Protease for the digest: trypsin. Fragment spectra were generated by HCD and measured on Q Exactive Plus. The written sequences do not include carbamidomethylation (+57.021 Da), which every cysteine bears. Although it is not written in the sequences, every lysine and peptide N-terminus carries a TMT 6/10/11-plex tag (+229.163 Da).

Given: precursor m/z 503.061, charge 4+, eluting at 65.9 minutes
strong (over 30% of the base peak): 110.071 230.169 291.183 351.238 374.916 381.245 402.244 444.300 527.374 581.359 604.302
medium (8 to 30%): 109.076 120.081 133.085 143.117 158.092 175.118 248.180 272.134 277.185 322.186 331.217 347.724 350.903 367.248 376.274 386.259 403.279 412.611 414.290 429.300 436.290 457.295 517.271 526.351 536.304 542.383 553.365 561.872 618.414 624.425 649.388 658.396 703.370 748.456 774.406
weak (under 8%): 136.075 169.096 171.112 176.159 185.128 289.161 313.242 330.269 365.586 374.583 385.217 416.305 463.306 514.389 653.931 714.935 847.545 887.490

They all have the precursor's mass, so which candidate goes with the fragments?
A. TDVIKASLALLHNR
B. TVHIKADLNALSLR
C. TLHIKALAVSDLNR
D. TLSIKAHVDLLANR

TLHIKALAVSDLNR, labeled C.

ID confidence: 0.99
Labelled peaks:
110.071	immonium H
143.117	int(AV-CO)
158.092	y1-NH3
171.112	int(AV)
175.118	y1
185.128	int(AL)
230.169	tag ion
272.134	y2-NH3
289.161	y2
291.183	b3++
331.217	b1
347.724	b4++
351.238	b5+++
374.916	b6+++
385.217	y3-NH3
402.244	y3
412.611	b7+++
416.305	a2
429.300	int(KA)
436.290	b8+++
444.300	b2
517.271	y4
526.351	b5++
542.383	int(IKA)
553.365	a3
561.872	b6++
581.359	b3
604.302	y5
618.414	b7++
649.388	y10-H2O++
653.931	b8++
658.396	y10++
703.370	y6
714.935	y11++
774.406	y7
887.490	y8